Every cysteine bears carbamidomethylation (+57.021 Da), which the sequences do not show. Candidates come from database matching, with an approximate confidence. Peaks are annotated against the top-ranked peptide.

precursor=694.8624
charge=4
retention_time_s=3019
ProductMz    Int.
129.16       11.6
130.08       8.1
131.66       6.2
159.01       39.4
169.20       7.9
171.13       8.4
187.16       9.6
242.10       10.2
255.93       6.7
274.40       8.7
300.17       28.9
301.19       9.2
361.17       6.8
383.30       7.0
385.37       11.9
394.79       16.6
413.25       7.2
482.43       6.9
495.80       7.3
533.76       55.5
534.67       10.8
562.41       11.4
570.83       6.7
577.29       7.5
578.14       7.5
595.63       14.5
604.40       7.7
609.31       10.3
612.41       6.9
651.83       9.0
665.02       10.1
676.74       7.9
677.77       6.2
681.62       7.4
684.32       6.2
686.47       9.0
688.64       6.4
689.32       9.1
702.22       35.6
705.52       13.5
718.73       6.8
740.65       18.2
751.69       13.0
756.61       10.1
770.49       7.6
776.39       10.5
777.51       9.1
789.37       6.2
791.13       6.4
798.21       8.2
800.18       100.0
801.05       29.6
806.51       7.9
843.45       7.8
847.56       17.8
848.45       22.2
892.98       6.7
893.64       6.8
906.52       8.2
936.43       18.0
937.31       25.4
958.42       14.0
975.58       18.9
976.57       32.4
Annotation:
129.16 y1-H2O+
159.01 immonium W
533.76 y17+++
604.40 b6+
702.22 y15++
705.52 b7+
751.69 y16++
800.18 y17++
806.51 b8+
936.43 y19++
975.58 y10+
Suggested sequence: KEFGAATTVSWPVGQGGKGNEGVTATVK
ID confidence: 0.90
Modifications: none | Molecular formula: C122H194N34O40 | Theoretical neutral mass: 2775.4192 Da | Intensity explained: 36% | Bond coverage: 8 of 27 | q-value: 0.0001 | Observed mass: 2775.420 Da | Order taken from the database: K1-A6, S10-W11, G14-K18, G19-K28

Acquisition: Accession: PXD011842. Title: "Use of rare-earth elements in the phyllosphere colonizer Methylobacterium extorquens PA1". Source species: Methylorubrum extorquens PA1. Experimental condition: strain: PA1; material: bacterial cells; setting: in planta (Arabidopsis thaliana phyllosphere). Cleaved with trypsin. The spectra come from Orbitrap Fusion, and fragmentation was by HCD. Low-resolution MS/MS; allow 0.5 m/z on fragment masses.